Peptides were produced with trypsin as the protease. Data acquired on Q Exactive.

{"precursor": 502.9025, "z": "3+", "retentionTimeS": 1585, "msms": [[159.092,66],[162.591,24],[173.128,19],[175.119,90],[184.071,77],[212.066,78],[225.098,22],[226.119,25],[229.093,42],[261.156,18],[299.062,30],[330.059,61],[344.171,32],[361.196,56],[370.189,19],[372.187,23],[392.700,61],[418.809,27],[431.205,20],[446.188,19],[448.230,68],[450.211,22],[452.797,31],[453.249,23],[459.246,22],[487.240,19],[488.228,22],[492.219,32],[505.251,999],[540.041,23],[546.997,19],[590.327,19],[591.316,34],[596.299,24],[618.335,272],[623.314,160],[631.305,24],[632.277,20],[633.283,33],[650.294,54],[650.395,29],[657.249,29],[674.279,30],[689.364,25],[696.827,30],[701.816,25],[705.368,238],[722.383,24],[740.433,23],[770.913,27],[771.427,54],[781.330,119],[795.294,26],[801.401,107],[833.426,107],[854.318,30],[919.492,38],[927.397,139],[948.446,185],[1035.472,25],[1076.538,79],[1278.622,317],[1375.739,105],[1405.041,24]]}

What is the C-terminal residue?
Arginine, written R.

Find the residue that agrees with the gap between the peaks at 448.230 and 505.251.
The observed gap, 57.021, agrees with the residue mass of glycine (G), 57.021.

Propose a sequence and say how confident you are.
NNSDKDQSLGSWR [99%]

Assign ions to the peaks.
y_1 at 175.119 | y_2 at 361.196 | y_3 at 448.230 | y_4 at 505.251 | y_5 at 618.335 | y_6 at 705.368 | y_7 at 833.426 | y_8 at 948.446 | y_9 at 1076.538 | y_10++ at 596.299 | y_11 at 1278.622 | y_12++ at 696.827 | b_2 at 229.093 | b_6 at 674.279 | y_2-NH3 at 344.171 | y_3-NH3 at 431.205 | y_4-H2O at 487.240 | y_4-NH3 at 488.228 | b_2-NH3 at 212.066 | b_6-NH3 at 657.249 | internal-KDQ at 372.187 | internal-SDKD at 446.188 | immonium W at 159.092

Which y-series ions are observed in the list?
y1, y2, y3, y4, y5, y6, y7, y8, y9, y10, y11 and y12.

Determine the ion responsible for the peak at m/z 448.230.
m/z 448.230 is y_3: the last 3 residues (SWR), charge 1+.

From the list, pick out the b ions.
b2 and b6.

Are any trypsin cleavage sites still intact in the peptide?
Cleavage did not occur after K5; the total is 1.